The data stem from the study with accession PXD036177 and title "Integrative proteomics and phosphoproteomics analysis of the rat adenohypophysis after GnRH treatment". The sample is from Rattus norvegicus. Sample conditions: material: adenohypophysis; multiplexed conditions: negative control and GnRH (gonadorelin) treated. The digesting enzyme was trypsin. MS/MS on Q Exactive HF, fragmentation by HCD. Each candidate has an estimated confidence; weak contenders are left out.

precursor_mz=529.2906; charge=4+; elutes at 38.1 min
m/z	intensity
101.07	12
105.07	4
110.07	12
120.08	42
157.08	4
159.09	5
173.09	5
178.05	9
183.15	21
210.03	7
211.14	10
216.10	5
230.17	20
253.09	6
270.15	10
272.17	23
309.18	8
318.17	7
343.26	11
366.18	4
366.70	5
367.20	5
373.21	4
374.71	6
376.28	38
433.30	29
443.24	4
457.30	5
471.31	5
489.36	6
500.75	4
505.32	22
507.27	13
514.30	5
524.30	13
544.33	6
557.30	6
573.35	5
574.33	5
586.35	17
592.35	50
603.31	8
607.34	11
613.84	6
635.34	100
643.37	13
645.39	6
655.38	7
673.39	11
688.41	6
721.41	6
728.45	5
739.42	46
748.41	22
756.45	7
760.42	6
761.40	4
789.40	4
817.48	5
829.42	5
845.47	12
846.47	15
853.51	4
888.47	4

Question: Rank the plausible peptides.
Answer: [TMT6plex]-IWGSSQLIDHPHLEPR
Confidence in the match: 99%

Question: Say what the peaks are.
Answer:
- 272.17: y2
- 514.30: y4
- 748.41: y6
- 374.71: y6++
- 443.24: y7++
- 500.75: y8++
- 557.30: y9++
- 613.84: y10++
- 343.26: b1
- 586.35: b3
- 673.39: b4
- 760.42: b5
- 888.47: b6
- 655.38: b4-H2O
- 101.07: immonium Q
- 110.07: immonium H
- 159.09: immonium W
- 230.17: intact tag